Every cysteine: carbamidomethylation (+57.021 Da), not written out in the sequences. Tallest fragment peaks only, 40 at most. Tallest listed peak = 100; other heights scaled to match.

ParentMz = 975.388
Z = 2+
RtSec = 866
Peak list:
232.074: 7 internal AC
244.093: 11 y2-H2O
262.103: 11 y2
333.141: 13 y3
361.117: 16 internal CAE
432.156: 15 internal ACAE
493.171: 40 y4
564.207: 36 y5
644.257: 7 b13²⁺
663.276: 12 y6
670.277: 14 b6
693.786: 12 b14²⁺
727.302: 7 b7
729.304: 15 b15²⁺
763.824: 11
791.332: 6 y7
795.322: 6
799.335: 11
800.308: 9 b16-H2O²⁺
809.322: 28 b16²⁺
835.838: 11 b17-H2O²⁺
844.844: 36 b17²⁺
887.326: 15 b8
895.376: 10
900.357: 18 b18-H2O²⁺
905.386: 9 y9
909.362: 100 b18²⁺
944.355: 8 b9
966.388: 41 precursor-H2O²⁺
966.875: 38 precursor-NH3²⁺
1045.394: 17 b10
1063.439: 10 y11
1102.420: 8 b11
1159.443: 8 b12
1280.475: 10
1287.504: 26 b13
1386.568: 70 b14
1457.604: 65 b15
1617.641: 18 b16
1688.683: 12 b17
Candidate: TSEHSQGCGTGGQVACAEN
Reliability: 99%
Monoisotopic mass: 1948.7640 Da | Intensity explained: 94% | Bond coverage: 13 of 18 | Observed mass: 1948.761 Da | Stretches of unproven order: T1-Q6

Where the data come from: Sample details: run type: standard. The peptide ions were fragmented by HCD. These are synthetic peptides, not a digest.